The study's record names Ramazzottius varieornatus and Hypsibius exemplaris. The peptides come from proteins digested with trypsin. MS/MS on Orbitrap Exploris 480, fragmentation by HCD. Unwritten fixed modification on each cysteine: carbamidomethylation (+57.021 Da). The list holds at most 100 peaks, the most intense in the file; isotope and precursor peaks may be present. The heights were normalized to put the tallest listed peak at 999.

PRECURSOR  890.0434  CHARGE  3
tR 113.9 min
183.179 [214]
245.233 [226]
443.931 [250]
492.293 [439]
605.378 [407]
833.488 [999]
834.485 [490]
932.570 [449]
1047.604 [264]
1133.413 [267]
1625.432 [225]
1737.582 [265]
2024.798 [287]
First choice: DSNDEDRDGEEDDEDVDILAFVR
ID confidence: 90%
Close rivals: -
Chemical formula: C107H162N30O50 | Share of listed intensity explained: 69% | From protein: Vitellogenin domain-containing protein (RvY_01091-1, A0A1D1UL60) | Position in protein: 1148-1170 | Organism: Ramazzottius varieornatus | Observed mass: 2667.108 Da | Order not shown by the fragments: D1-E10, E11-E14, D17-I18, A20-R23
Assignments:
- y7, 833.488
- y7 isotope, 834.485
- y8, 932.570
- y4, 492.293
- y5, 605.378
- b10, 1133.413
- y9, 1047.604